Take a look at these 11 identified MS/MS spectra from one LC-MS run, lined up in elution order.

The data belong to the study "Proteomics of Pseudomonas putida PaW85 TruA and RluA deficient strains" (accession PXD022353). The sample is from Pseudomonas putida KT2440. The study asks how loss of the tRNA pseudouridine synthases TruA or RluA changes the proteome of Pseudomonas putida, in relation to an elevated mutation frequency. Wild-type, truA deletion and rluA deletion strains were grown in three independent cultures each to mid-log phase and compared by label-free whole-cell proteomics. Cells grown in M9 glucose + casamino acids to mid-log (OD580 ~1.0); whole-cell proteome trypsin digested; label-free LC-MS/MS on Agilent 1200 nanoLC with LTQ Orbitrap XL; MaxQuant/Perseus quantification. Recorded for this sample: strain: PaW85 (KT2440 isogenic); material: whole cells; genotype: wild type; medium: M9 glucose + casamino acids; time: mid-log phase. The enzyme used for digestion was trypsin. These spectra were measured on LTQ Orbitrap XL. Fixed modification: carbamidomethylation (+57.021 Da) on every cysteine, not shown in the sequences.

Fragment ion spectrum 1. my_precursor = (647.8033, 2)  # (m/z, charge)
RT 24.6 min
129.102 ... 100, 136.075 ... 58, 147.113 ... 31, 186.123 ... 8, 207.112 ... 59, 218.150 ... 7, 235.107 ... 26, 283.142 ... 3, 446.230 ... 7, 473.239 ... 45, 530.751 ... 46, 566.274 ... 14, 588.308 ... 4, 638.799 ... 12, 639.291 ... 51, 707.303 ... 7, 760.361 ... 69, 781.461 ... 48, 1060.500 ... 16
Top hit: YADGKGDAANNAK
Certainty: almost certain, 99%
Close rivals: none
Chemical formula: C53H83N17O21 | Backbone bonds with an ion: 8 of 12 | From protein: dITP/XTP pyrophosphatase (PP_5100, Q88CT0)
Peak labels: y1-H2O (129.102) | y8 (760.361) | a2 (207.112) | Imm-Y (136.075) | precursor-NH3²⁺ (639.291) | y11²⁺ (530.751) | y10²⁺ (473.239) | y1 (147.113) | b2 (235.107) | y11 (1060.500) | y12²⁺ (566.274) | precursor-H2O²⁺ (638.799) | internal GK (186.123) | y2 (218.150) | b7 (707.303) | y4 (446.230) | y6 (588.308)

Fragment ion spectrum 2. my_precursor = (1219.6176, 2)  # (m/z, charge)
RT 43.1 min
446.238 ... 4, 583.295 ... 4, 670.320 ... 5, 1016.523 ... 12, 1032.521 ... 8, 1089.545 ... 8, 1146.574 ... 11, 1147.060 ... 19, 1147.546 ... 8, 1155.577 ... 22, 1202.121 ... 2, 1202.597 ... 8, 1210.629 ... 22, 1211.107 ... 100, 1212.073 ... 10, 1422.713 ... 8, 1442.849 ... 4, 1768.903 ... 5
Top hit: SRVCQVTGKGPVTGNNISHANNK
Certainty: highly likely, 90%
Close rivals: none
Chemical formula: C99H168N36O34S | Backbone bonds with an ion: 7 of 22 | From protein: Large ribosomal subunit protein bL28 (rpmB, Q88C99)
Peak labels: precursor-NH3²⁺ (1211.107) | precursor-H2O²⁺ (1210.629) | b9 (1016.523) | b22²⁺ (1146.574) | y14 (1422.713) | b20²⁺ (1032.521) | b21²⁺ (1089.545) | y6 (670.320) | b17 (1768.903) | y4 (446.238) | y5 (583.295)

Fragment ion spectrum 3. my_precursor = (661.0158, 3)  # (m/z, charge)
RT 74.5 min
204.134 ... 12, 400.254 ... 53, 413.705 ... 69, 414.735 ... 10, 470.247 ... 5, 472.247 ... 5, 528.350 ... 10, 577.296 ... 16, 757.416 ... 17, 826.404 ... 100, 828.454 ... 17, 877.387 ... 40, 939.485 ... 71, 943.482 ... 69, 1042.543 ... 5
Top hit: TPVREGADIVDANDKPVGK
Certainty: highly likely, 90%
Close rivals: none
Chemical formula: C84H141N25O30 | Backbone bonds with an ion: 8 of 18 | From protein: aminomethyltransferase (gcvT-I, Q88P67)
Peak labels: b8 (826.404) | b9 (939.485) | y9 (943.482) | b8²⁺ (413.705) | y4 (400.254) | y8 (828.454) | y7 (757.416) | b11²⁺ (577.296) | y2 (204.134) | y5 (528.350) | y8²⁺ (414.735) | y10 (1042.543) | b9²⁺ (470.247) | y9²⁺ (472.247)

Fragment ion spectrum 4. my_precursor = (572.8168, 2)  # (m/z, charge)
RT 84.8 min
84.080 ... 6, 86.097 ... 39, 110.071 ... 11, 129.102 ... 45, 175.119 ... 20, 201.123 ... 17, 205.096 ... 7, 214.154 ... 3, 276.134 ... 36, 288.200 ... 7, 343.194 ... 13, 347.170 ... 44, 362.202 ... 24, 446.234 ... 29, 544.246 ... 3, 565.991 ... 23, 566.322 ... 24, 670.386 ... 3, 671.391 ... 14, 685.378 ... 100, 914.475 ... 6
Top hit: GFAAIPGKPMR
Certainty: almost certain, 98%
Close rivals: none
Chemical formula: C52H85N15O12S | Backbone bonds with an ion: 5 of 10 | From protein: Protein CobW (cobW, Q88H57)
Peak labels: y6 (685.378) | b4 (347.170) | Imm-L/I (86.097) | b3 (276.134) | y1 (175.119) | y6²⁺ (343.194) | b2 (205.096) | Imm-K-NH3 (84.080)

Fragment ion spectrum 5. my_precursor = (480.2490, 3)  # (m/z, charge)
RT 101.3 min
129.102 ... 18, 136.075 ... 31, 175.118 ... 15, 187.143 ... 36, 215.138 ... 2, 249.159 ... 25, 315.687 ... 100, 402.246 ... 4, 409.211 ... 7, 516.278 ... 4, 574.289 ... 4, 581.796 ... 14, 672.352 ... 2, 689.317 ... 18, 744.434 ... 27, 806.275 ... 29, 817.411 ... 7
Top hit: LYMTLKDGDAVGR
Certainty: almost certain, 99%
Close rivals: none
Chemical formula: C62H103N17O20S | Backbone bonds with an ion: 7 of 12 | From protein: Glycosyl transferase (PP_1786, Q88LZ0)
Peak labels: Imm-Y (136.075) | a2 (249.159) | y7 (689.317) | y1 (175.118) | y11²⁺ (581.796) | y8 (817.411) | y8²⁺ (409.211) | y10²⁺ (516.278) | y6 (574.289) | y4 (402.246)

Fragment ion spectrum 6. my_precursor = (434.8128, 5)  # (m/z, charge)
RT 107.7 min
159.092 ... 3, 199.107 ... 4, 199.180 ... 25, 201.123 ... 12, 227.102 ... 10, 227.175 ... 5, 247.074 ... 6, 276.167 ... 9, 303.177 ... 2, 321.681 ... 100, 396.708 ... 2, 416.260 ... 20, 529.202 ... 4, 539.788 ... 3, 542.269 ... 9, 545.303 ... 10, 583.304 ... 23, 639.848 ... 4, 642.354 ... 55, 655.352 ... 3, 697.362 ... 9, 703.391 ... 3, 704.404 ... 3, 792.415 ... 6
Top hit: WGSDTVMDLSTGKHIHETR
Certainty: highly likely, 90%
Close rivals: none
Chemical formula: C92H144N28O31S | Backbone bonds with an ion: 8 of 18 | From protein: Phosphomethylpyrimidine synthase (thiC, Q88DA5)
Peak labels: y10²⁺ (583.304) | y4 (542.269) | y12²⁺ (697.362) | y2 (276.167) | y6 (792.415) | y11²⁺ (639.848) | b5-H2O (529.202) | y5 (655.352) | Imm-W (159.092) | y9²⁺ (539.788) | y6²⁺ (396.708)

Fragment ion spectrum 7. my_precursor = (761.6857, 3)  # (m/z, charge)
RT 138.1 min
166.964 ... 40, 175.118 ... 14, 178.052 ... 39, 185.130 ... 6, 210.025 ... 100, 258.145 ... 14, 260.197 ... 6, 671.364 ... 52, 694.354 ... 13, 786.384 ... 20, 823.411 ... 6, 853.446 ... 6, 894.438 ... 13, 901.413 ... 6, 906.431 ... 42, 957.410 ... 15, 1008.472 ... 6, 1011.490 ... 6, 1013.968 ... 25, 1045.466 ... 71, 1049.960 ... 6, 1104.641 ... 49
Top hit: ITWAHDVANTEGSDDWRAPAA
Certainty: highly likely, 90%
Close rivals: none
Chemical formula: C99H143N29O34 | Backbone bonds with an ion: 8 of 20
Peak labels: y10 (1045.466) | y6 (671.364) | y7 (786.384) | y3 (258.145) | b8 (894.438) | y8 (901.413) | b7 (823.411) | b9 (1008.472)

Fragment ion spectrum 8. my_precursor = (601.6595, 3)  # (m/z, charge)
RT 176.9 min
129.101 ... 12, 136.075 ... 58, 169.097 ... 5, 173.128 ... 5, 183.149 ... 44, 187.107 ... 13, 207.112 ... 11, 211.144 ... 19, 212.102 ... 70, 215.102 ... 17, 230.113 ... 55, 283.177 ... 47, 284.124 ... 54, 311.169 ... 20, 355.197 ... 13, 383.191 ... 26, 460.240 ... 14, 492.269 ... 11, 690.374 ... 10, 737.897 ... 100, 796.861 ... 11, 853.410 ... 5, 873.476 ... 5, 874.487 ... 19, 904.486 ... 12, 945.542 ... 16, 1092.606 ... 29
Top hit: GATVPADVFAAIKENATK
Certainty: highly likely, 90%
Close rivals: none
Chemical formula: C80H131N21O26 | Backbone bonds with an ion: 7 of 17 | From protein: DUF1329 domain-containing protein (PP_0766, Q88PT2)
Peak labels: y14²⁺ (737.897) | b3-H2O (212.102) | b3 (230.113) | internal PAD (284.124) | y10 (1092.606) | internal VPAD (383.191) | b4-H2O (311.169) | y8 (874.487) | internal DV (215.102) | y9 (945.542) | internal DV-CO (187.107) | y1-H2O (129.101) | y6 (690.374) | y17²⁺ (873.476) | internal PA (169.097)

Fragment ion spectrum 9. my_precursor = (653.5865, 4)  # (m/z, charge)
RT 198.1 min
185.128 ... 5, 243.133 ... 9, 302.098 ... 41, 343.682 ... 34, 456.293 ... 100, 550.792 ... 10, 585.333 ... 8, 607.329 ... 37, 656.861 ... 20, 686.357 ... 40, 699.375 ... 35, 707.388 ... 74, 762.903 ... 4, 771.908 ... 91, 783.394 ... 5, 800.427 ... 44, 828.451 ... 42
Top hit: ALTEQANTLWHVSNVFTNEPALR
Certainty: highly likely, 90%
Close rivals: none
Chemical formula: C116H179N33O36 | Backbone bonds with an ion: 6 of 22 | From protein: Acetylornithine aminotransferase (argD, P59319)
Peak labels: y4 (456.293) | y7 (800.427) | y6 (699.375) | y5 (585.333) | b2 (185.128) | b14²⁺ (783.394)

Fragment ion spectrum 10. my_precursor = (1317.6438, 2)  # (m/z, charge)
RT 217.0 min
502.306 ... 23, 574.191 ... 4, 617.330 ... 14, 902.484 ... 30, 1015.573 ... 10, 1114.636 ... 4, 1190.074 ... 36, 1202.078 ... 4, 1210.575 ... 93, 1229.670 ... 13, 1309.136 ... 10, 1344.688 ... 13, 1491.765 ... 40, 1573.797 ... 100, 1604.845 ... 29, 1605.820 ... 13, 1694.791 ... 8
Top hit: LTPSNCDELLFDDVIWVDQAKR
Certainty: highly likely, 90%
Close rivals: none
Chemical formula: C116H180N30O38S | Backbone bonds with an ion: 10 of 21 | From protein: Arginine deiminase (arcA, Q88P52)
Peak labels: y20²⁺ (1210.575) | y12 (1491.765) | y7 (902.484) | y13 (1604.845) | y4 (502.306) | y5 (617.330) | y10 (1229.670) | y11 (1344.688) | precursor-NH3²⁺ (1309.136) | y8 (1015.573) | internal PSNCD (574.191) | y20-NH3²⁺ (1202.078) | y9 (1114.636)

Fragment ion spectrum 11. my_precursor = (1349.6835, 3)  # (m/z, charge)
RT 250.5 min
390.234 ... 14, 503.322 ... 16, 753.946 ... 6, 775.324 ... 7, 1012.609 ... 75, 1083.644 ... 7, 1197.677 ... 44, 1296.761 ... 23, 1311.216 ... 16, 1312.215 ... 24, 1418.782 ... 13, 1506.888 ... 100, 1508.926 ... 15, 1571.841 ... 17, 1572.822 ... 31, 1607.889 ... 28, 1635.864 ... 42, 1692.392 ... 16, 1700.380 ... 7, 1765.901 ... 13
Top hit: LSADDM[Oxidation]QGACFTISSLGHIGGTGFTPIVNAPEVAILGVSK
Certainty: highly likely, 90%
Close rivals: none
Chemical formula: C177H284N46O58S2 | Backbone bonds with an ion: 10 of 39
Peak labels: y15 (1506.888) | y10 (1012.609) | y12 (1197.677) | y33²⁺ (1635.864) | y13 (1296.761) | y31²⁺ (1571.841) | y5 (503.322) | y27²⁺ (1311.216) | y4 (390.234) | y11 (1083.644) | y15²⁺ (753.946)